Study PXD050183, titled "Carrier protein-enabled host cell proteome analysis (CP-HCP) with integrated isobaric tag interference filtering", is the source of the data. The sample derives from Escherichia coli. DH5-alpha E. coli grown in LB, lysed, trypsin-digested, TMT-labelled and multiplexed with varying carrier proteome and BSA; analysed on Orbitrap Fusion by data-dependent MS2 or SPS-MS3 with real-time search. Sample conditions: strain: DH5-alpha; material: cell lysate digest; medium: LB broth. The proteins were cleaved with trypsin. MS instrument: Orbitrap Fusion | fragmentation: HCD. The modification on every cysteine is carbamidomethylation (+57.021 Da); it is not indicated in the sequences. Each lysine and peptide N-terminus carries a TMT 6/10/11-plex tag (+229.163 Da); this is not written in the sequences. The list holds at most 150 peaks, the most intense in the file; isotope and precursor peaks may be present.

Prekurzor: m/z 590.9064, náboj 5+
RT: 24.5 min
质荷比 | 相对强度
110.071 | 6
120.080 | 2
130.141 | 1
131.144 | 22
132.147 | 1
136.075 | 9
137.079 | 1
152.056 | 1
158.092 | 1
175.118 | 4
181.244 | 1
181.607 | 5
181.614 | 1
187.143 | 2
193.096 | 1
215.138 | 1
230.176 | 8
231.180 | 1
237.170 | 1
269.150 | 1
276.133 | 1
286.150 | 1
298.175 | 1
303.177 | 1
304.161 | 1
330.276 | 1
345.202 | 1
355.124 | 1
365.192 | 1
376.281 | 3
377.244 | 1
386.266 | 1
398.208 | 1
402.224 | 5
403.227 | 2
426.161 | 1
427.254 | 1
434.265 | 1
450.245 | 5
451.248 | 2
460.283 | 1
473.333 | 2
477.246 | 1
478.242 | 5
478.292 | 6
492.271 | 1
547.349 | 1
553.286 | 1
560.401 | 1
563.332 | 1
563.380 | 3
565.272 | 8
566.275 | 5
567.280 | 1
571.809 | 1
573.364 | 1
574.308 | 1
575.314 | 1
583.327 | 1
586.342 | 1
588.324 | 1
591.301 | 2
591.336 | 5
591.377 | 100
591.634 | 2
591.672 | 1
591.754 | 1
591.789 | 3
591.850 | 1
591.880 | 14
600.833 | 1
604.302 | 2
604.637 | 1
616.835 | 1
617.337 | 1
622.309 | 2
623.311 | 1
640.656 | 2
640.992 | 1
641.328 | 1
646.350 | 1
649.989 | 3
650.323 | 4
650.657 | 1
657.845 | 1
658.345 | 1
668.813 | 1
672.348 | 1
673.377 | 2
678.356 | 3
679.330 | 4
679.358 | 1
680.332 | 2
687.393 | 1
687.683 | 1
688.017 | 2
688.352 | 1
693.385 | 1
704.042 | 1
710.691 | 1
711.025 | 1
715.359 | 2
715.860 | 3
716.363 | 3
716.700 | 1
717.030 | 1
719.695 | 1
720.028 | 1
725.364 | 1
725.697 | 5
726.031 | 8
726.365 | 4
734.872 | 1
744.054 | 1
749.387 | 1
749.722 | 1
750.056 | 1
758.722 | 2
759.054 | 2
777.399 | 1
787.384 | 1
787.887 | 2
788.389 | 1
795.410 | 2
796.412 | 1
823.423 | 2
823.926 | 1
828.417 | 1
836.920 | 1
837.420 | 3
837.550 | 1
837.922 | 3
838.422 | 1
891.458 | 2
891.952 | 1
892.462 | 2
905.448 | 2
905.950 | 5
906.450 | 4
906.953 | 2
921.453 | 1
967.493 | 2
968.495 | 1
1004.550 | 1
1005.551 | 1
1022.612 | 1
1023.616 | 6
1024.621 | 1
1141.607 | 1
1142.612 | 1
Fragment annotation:
y1 +R: 175.118
y2 +Q: 303.177
y3 +F: 450.245
y5 +LD: 678.356
y7 +NV: 891.458
y8 +L: 1004.550
y9 +H: 1141.607
b2 +GD: 402.224
b3 +Y: 565.272
b4 +G: 622.309
b5 +G: 679.330
b8^2+ +YKD: 657.845
b9^2+ +D: 715.359
b11^2+ +SG: 787.384
b12^2+ +V: 836.920
b13^2+ +H: 905.448
b16^3+ +HLN: 725.364
y1-NH3: 158.092
y2-NH3: 286.150
b4-H2O: 604.302
b12-NH3^2+: 828.417
internal-HLN: 365.192
internal-KDD: 588.324
internal-GYKD: 693.385
imm(H): 110.071
imm(F): 120.080
imm(Y): 136.075
tag reporter: 130.141
tag reporter: 131.144
tag reporter 13C: 132.147
imm(Y) 13C: 137.079
b2 13C: 403.227
y3 13C: 451.248
b3 13C: 566.275
b3 13C2: 567.280
b4 13C: 623.311
b8^2+ 13C: 658.345
y5 13C: 679.358
b5 13C: 680.332
b9^2+ 13C: 715.860
b9^2+ 13C2: 716.363
y8 13C: 1005.551
Call: GDYGGYKDDSGVHHLNVLDFQR
P(correct): 99%
Formula: C125[13C]8H198N34[15N]2O40
Theoretical neutral mass: 2949.4775 Da
Matched intensity: 28%
Bond coverage: 16 of 21
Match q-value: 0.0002
Protein's organism: Escherichia coli
Precursor neutral mass: 2949.496 Da
Residues the ladder does not order: G1-D2, Y6-D8, S10-G11, L18-D19